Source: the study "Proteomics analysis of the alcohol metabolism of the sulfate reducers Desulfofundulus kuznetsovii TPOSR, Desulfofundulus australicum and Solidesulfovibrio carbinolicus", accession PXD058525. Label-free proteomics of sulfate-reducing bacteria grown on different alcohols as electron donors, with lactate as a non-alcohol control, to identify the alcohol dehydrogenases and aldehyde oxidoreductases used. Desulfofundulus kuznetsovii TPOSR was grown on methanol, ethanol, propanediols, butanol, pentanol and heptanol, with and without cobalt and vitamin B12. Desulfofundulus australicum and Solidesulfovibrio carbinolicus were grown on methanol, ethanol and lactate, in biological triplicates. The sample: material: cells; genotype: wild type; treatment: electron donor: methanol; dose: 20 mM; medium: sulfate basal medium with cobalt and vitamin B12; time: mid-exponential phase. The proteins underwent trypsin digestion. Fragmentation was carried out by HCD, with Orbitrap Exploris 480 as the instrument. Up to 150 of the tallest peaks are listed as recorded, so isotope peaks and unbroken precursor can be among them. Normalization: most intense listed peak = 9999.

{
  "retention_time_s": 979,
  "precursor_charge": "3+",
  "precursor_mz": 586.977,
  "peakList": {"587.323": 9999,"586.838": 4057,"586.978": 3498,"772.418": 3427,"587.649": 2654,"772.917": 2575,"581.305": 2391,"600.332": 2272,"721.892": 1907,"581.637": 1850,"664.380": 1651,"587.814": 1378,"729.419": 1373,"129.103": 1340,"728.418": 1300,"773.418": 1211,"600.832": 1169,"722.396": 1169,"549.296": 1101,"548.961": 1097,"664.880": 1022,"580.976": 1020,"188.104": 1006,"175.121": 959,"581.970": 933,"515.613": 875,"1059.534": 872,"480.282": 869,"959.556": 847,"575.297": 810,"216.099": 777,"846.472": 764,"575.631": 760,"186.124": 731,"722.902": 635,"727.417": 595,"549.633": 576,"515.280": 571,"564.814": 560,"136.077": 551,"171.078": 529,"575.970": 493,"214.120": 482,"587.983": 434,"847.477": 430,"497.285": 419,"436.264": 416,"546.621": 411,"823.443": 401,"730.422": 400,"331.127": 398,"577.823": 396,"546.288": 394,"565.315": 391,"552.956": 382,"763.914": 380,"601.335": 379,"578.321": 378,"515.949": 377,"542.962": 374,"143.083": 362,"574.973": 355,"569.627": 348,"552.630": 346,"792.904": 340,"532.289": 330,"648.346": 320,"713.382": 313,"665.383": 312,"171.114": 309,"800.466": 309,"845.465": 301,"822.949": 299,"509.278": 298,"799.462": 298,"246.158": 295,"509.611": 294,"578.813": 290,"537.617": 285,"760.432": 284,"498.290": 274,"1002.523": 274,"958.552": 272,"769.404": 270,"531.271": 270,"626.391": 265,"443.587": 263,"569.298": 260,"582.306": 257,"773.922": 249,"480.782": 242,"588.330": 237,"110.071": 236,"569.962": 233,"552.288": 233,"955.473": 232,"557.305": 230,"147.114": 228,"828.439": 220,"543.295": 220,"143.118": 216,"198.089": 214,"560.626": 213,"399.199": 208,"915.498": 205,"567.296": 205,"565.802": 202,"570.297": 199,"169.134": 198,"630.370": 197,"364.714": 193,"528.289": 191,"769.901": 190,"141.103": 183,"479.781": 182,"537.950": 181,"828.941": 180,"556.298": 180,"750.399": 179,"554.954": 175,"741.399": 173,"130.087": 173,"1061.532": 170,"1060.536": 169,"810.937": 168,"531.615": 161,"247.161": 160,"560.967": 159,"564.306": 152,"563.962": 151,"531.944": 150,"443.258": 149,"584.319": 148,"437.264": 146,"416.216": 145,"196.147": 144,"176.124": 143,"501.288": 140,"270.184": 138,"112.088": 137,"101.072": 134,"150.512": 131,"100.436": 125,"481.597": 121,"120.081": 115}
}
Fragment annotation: 175.121: y1 +R | 630.370: y5 | 436.264: y7²⁺ +LQ | 564.814: y9²⁺ +QE | 600.332: y10²⁺ +A | 664.380: y11²⁺ +K | 721.892: y12²⁺ +D | 481.597: y12³⁺ | 772.418: y13²⁺ +T | 515.280: y13³⁺ | 822.949: y14²⁺ +T | 548.961: y14³⁺ | 216.099: b2 +NT | 792.904: b14²⁺ | 741.399: y6-NH3 | 556.298: y9-NH3²⁺ | 713.382: y12-NH3²⁺ | 763.914: y13-NH3²⁺ | 198.089: b2-H2O | 648.346: b12-H2O²⁺ | 188.104: a2 | 580.976: p-H2O³⁺ | 581.305: p-NH3³⁺ | 586.978: p³⁺ | 416.216: int TDKA | 101.072: immonium Q | 112.088: immonium R-NH3 | 176.124: y1 13C | 515.613: y13³⁺ 13C | 515.949: y13³⁺ 13C2 | 549.296: y14³⁺ 13C | 549.633: y14³⁺ 13C2 | 565.315: y9²⁺ 13C | 581.637: p-NH3³⁺ 13C | 581.970: p-NH3³⁺ 13C2 | 582.306: p-NH3³⁺ 13C3 | 600.832: y10²⁺ 13C | 601.335: y10²⁺ 13C2 | 664.880: y11²⁺ 13C | 665.383: y11²⁺ 13C2 | 722.396: y12²⁺ 13C | 722.902: y12²⁺ 13C2 | 772.917: y13²⁺ 13C | 773.418: y13²⁺ 13C2 | 773.922: y13²⁺ 13C3 | 823.443: y14²⁺ 13C
Candidates:
1. NTTDKAQELQALRDR	0.99
Modified residues: none | Calculated mass: 1757.9020 Da | Matched intensity: 44% | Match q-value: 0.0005 | Protein match: 4-aminobutyrate--2-oxoglutarate transaminase (gabT, A0A4V0YQW3) | Location: 2-16